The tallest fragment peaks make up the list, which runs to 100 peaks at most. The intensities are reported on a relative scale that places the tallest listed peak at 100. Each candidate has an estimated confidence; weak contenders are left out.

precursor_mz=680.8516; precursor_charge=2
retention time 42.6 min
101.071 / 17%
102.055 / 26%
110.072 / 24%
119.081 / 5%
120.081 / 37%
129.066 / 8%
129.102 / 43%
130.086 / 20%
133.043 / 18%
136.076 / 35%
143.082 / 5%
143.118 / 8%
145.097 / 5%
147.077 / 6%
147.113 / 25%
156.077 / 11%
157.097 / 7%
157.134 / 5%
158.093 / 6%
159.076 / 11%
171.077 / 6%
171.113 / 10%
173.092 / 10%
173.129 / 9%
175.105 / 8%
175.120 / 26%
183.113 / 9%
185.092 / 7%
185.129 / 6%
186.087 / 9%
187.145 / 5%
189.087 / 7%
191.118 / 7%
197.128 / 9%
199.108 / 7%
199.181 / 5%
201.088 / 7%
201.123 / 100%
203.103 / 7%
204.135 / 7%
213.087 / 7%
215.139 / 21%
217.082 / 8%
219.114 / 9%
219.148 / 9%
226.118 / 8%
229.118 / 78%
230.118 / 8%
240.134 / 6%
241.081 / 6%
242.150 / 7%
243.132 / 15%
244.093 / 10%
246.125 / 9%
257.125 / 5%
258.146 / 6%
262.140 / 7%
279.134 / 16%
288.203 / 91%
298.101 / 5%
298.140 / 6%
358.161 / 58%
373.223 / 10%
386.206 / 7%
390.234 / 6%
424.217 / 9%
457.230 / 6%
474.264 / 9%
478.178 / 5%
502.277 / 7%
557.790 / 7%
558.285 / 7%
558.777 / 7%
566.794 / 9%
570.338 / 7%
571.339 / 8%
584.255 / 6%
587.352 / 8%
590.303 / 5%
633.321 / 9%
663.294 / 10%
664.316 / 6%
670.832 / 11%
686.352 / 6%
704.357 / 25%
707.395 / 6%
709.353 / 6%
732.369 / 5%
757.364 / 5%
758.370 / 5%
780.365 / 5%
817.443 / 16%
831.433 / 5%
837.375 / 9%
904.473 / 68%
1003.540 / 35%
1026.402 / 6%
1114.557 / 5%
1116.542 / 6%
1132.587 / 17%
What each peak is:
* 147.113 = y1 +K
* 262.140 = y2 +D
* 390.234 = y3 +K
* 633.321 = y5 +NE
* 704.357 = y6 +A
* 817.443 = y7 +L
* 904.473 = y8 +S
* 1003.540 = y9 +V
* 502.277 = y9^2
* 1132.587 = y10 +E
* 566.794 = y10^2
* 229.118 = b2 +DL
* 358.161 = b3 +E
* 457.230 = b4 +V
* 129.102 = y1-H2O
* 130.086 = y1-NH3
* 686.352 = y6-H2O
* 557.790 = y10-H2O^2
* 558.285 = y10-NH3^2
* 201.123 = a2
* 386.206 = int SLAN
* 102.055 = immonium E
Sequences that fit:
#1 DLEVSLANEKDK - almost certain, 99%
PTMs: none
Elemental formula: C57H97N15O23
Calculated monoisotopic mass: 1359.6882 Da
Intensity explained: 42%
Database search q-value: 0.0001
Protein: Ankyrin repeat protein 1 (GL50803_0041212, A0A644EYT1)
Residues: 1545-1556
Taxon: Giardia intestinalis
Order not fixed by the main ion series: D1-L2, N8-E9

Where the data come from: The sample comes from Giardia lamblia ATCC 50803. Experimental condition: material: trophozoite cells; medium: TYI-S-33; strain: WB-C6; genotype: parental, metronidazole sensitive. The enzyme used for digestion was trypsin. Recorded with HCD fragmentation (instrument: Q Exactive Plus).